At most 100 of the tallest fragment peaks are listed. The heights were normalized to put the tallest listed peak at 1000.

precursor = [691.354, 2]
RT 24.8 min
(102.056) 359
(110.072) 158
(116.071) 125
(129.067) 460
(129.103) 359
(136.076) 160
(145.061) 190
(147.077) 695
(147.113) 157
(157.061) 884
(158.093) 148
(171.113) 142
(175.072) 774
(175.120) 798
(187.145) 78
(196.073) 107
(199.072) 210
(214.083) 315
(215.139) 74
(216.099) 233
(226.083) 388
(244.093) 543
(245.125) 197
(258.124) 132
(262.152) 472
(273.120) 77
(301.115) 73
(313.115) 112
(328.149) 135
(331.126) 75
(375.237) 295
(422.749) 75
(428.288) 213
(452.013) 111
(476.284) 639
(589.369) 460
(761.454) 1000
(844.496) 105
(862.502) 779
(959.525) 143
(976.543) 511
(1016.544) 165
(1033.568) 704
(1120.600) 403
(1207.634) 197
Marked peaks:
y7: 761.454
b2-H2O: 157.061
y1: 175.120
y8: 862.502
b2: 175.072
y10: 1033.568
a2: 147.077
y4: 476.284
b3-H2O: 244.093
y9: 976.543
y2: 262.152
y5: 589.369
y11: 1120.600
y3: 375.237
NT internal: 216.099
y12: 1207.634
y2-NH3: 245.125
SG internal: 145.061
y10-NH3: 1016.544
y1-NH3: 158.093
y9-NH3: 959.525
y8-H2O: 844.496
TL-CO internal: 187.145
GNT internal: 273.120
y8-H2O 2+: 422.749
b4-H2O: 331.126
TL internal: 215.139
Candidates:
1. SSSSGNTATLTISR [confident, 99%]
Molecular formula: C54H96N18O24; Theoretical neutral mass: 1380.6845 Da; Share of listed intensity explained: 74%; Cleavages seen: 11 of 13; From protein: Ig-like domain-containing protein (A0A3Q2I2H1); Location: 63-76; Measured neutral mass: 1380.693 Da; Cleavage: one end was not made by the enzyme; Stretches of unproven order: A8-T9

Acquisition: Sampled organism(s): Equus caballus. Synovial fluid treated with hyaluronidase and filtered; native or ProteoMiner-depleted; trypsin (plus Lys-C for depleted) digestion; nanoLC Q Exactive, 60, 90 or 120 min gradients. Sample details: material: synovial fluid; extract: native (no depletion). For digestion, trypsin was used. Acquisition was done on Q Exactive.